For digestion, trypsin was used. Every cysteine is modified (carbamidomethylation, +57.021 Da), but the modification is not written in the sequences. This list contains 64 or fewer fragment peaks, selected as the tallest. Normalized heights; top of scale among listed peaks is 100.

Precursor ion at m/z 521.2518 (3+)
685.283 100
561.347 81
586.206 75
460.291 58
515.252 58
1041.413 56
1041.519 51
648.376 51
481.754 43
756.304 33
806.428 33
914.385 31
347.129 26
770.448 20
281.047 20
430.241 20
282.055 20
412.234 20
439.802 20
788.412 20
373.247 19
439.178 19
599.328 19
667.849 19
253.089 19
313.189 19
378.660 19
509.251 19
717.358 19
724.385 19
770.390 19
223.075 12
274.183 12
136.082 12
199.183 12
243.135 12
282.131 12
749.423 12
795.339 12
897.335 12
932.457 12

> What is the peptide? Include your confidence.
{"DHWM[Oxidation]VAGTSTSVVR": "99%"}

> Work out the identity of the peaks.
y2 (274.183), y4 (460.291), y5 (561.347), y6 (648.376), y7 (749.423), y8 (806.428), b2 (253.089), b3 (439.178), b4 (586.206), b5 (685.283), b6 (756.304), b6++ (378.660), b8 (914.385), y8-H2O (788.412), y9-H2O++ (430.241), b7-H2O (795.339), prec-H2O+++ (515.252)

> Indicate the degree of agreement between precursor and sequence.
Error in ppm: -1.2 (calculated m/z 521.2524).

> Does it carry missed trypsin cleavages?
None.

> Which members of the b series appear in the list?
b2, b3, b4, b5, b6 and b8.

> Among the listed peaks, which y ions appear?
y2, y4, y5, y6, y7 and y8.